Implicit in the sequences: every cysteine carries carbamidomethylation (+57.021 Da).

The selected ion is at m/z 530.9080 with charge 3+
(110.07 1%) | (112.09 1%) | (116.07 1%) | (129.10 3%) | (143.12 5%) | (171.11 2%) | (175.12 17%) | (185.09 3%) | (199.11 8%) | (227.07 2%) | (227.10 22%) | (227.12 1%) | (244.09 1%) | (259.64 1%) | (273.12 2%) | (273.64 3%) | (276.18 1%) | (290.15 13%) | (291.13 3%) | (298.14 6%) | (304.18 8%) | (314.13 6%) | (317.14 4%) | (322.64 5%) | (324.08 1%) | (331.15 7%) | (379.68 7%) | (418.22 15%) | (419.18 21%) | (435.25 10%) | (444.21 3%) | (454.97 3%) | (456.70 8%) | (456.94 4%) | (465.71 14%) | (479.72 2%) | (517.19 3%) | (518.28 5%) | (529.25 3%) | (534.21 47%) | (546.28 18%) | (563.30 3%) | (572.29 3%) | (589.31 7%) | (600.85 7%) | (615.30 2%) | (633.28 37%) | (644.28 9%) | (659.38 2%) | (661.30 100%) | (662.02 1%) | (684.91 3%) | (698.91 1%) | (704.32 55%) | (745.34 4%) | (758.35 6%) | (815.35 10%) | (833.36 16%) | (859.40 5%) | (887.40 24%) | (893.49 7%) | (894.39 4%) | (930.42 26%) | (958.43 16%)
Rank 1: RFNQDPEAVDEDR, probability 0.99
Mods: none
Calculated mass: 1589.7070 Da
Precursor error: -3.0 ppm
Matched intensity: 87%
From protein: Arginyl-tRNA--protein transferase 1 (ATE1, O95260)
Residues: 452-464
Precursor neutral mass: 1589.702 Da
Fragment annotation: R-NH3 immonium (112.09) | internal-AV-CO (143.12) | internal-AV (171.11) | y1 (175.12) | internal-PE-CO (199.11) | internal-PE (227.10) | internal-QD (244.09) | y2-NH3 (273.12) | b4++ (273.64) | a2 (276.18) | y2 (290.15) | internal-PEA (298.14) | b2 (304.18) | y5++ (317.14) | b5-NH3++ (322.64) | b5++ (331.15) | b6++ (379.68) | b3 (418.22) | y3 (419.18) | b7++ (444.21) | y8-H2O++ (456.70) | y8++ (465.71) | b8++ (479.72) | y4-NH3 (517.19) | a4 (518.28) | b9++ (529.25) | y4 (534.21) | b4 (546.28) | y5 (633.28) | y11++ (644.28) | b5 (661.30) | y6 (704.32) | b6 (758.35) | y7-H2O (815.35) | y7 (833.36) | a7 (859.40) | b7 (887.40) | y8 (930.42) | b8 (958.43)

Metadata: The biological material was derived from Homo sapiens. Note that fragmentation was by HCD.